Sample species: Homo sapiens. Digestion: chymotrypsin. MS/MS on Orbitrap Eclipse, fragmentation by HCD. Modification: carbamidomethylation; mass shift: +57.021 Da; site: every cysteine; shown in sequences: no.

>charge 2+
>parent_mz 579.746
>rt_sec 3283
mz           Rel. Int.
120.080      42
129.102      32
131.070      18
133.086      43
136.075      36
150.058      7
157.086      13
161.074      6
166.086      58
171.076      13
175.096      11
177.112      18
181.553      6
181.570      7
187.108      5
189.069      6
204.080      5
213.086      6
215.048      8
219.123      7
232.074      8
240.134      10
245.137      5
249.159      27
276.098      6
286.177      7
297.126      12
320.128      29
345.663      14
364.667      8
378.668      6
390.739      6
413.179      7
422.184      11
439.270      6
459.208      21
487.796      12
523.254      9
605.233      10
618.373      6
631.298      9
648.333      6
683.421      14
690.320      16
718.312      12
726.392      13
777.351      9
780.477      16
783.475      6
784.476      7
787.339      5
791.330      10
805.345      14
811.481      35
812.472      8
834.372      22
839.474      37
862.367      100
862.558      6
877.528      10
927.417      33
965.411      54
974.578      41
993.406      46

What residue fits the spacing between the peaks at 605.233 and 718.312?
The step is 113.079; leucine or isoleucine (L/I) has residue mass 113.084 and matches it.

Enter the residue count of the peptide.
10 amino acid residues.

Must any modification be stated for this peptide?
No, there is none to report.

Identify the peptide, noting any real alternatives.
ACGRCISGMF
Conf.: confident, 99%
Could also be: nothing close

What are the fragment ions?
862.367 = b8, 166.086 = y1, 965.411 = a9, 993.406 = b9, 120.080 = immonium F, 927.417 = y8, 834.372 = a8, 690.320 = a6, 805.345 = b7, 718.312 = b6, 297.126 = y2, 605.233 = b5, 777.351 = a7, 232.074 = b2, 787.339 = b7-H2O, 204.080 = a2